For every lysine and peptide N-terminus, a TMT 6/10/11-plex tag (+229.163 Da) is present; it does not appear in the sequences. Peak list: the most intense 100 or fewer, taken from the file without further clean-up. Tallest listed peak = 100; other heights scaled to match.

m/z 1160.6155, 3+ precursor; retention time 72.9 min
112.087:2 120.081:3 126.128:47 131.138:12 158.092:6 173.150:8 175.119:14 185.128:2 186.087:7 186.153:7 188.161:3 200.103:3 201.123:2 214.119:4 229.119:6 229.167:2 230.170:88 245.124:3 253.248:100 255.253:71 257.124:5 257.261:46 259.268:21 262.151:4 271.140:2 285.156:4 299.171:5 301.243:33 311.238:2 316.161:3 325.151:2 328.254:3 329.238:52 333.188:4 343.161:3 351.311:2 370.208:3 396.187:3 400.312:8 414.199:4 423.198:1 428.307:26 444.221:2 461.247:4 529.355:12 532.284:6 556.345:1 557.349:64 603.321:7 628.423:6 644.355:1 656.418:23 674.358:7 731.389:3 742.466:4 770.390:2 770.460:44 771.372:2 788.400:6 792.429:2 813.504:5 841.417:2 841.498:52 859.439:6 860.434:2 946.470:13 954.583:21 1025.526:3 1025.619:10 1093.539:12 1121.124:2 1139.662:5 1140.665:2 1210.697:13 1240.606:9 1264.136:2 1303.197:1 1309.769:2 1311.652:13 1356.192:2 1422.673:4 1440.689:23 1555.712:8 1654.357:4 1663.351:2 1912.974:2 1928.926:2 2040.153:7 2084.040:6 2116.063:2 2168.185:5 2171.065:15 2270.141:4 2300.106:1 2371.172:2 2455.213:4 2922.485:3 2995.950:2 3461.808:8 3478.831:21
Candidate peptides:
1. VVEVNALANAVSGNKDEAFFSANAAAQASR (99%)
Matched intensity: 70% | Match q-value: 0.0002 | Organism: Pisum sativum | Measured neutral mass: 3478.825 Da | Order not fixed by the main ion series: G13-N14
Fragment matches: 112.087 imm(R-NH3), 120.081 imm(F), 126.128 reporter ion, 131.138 reporter ion, 158.092 y1-NH3, 175.119 y1, 185.128 int. AL, 186.087 int. NA, 200.103 int. AQ, 201.123 int. VE-CO, 214.119 int. VN, 229.119 int. VE, 230.170 cleaved tag, 245.124 y2-NH3, 257.124 int. ANA, 262.151 y2, 271.140 int. AAQ, 285.156 int. VNA, 299.171 int. NAL, 301.243 a1, 316.161 y3-NH3, 325.151 int. EVN-H2O, 329.238 b1, 333.188 y3, 343.161 int. EVN, 370.208 int. NALA, 400.312 a2, 414.199 int. EVNA, 428.307 b2, 444.221 y4-NH3, 461.247 y4, 529.355 a3, 532.284 y5, 557.349 b3, 603.321 y6, 628.423 a4, 644.355 int. GNKD, 656.418 b4, 674.358 y7, 742.466 a5, 770.390 y8-H2O, 770.460 b5, 771.372 y8-NH3, 788.400 y8, 813.504 a6, 841.498 b6, 859.439 y9, 946.470 y10, 954.583 b7, 1025.619 b8, 1093.539 y11, 1139.662 b9, 1140.665 b9 isotope, 1210.697 b10, 1240.606 y12, 1309.769 b11, 1311.652 y13, 1422.673 y14-H2O, 1440.689 y14, 1555.712 y15, 1912.974 y16, 2040.153 b16, 2084.040 y18, 2171.065 y19, 2270.141 y20, 2455.213 y22

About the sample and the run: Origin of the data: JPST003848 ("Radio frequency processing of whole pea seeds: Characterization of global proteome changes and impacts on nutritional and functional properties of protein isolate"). Species sampled: Lathyrus oleraceus subsp. oleraceus. Sample details: material: seed protein isolate. Enzyme: trypsin. Analysis was carried out on Q Exactive.